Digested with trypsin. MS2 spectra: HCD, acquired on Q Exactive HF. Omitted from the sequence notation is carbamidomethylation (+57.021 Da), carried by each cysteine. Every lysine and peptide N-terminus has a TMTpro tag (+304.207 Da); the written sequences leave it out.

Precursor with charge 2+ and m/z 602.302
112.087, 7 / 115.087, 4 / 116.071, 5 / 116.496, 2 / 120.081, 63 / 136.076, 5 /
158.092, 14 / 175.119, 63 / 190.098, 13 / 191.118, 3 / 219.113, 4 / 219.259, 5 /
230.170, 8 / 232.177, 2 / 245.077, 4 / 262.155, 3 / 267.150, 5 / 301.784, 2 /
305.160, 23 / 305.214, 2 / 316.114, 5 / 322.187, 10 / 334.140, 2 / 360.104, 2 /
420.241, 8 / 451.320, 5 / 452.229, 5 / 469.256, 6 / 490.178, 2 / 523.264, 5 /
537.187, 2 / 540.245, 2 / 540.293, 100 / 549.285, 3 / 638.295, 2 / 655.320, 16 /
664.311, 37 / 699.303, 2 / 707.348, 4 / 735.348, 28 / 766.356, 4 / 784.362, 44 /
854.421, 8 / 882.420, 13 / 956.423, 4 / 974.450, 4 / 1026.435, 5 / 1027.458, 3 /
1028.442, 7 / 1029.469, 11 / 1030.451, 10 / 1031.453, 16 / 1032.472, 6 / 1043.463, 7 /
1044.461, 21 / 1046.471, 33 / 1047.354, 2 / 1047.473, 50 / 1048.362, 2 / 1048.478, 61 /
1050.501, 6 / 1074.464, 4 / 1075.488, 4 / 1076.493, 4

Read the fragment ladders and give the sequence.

The precursor appears at m/z 602.302 with charge 2+; its neutral mass is 1202.589 Da.

Stepping through the y ions from the C-terminus, beginning from water plus a proton (19.018):
y1 175.119: +156.101 = R
y2 322.187: +147.068 = F
y3 469.256: +147.069 = F
y4 540.293: +71.037 = A
y5 655.320: +115.027 = D
y6 784.362: +129.042 = E
The last y ion falls 419.23 short of MH+, which corresponds to D with the terminal +304.21

b series, N-terminal end first, starting from the mass of a proton (1.007):
b1 420.241: +419.234 = D with the terminal +304.21
b2 549.285: +129.044 = E
b3 664.311: +115.026 = D
b4 735.348: +71.037 = A
b5 882.420: +147.072 = F
Gap from the last b ion to MH+ - H2O: 303.17 = maybe F + R; order not shown

The matching peptide is DEDAFFR; 1202.589 Da is its calculated mass.

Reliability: 0.99
Peak annotations: y4 at 540.29, F immonium at 120.08, y1 at 175.12, y6 at 784.36, b3 at 664.31, b4 at 735.35, y2-NH3 at 305.16, y5 at 655.32, y1-NH3 at 158.09, b5 at 882.42, y2 at 322.19, a5 at 854.42, b1 at 420.24, R-NH3 immonium at 112.09, y3 at 469.26, y4-NH3 at 523.26, y3-NH3 at 452.23, int(EDA) at 316.11, a4 at 707.35, y6-H2O at 766.36, int(ED) at 245.08, int(AF) at 219.11, b2 at 549.29, int(AF-CO) at 191.12, tag ion at 305.21, y5-NH3 at 638.30, int(DAF) at 334.14